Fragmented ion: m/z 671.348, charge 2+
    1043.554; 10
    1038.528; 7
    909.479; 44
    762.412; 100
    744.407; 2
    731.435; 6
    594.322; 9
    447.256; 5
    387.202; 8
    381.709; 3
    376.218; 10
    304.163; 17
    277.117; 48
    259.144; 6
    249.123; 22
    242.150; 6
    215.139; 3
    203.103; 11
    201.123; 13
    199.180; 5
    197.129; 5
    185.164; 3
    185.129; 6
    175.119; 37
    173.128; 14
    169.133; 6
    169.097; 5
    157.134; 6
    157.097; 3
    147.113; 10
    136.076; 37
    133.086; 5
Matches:
* GVFEFPAFAAGTK [0.99]
Modified residues: none
Neutral mass: 1340.681 Da
Termini: one end was not made by the enzyme
Annotation: 147.113 y1 | 157.097 b2 | 169.097 internal PA | 249.123 internal FE-CO | 277.117 internal FE | 304.163 b3 | 376.218 y4 | 381.709 y8++ | 387.202 internal PAFA | 447.256 y5 | 594.322 y6 | 744.407 y8-H2O | 762.412 y8 | 909.479 y9 | 1038.528 y10

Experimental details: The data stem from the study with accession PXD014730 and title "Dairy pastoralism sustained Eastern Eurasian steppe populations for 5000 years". Experimental condition: organism: Homo sapiens (ancient); material: dental calculus; extract: demineralized, SP3 protein extraction. The protease here was trypsin. MS used: Q Exactive.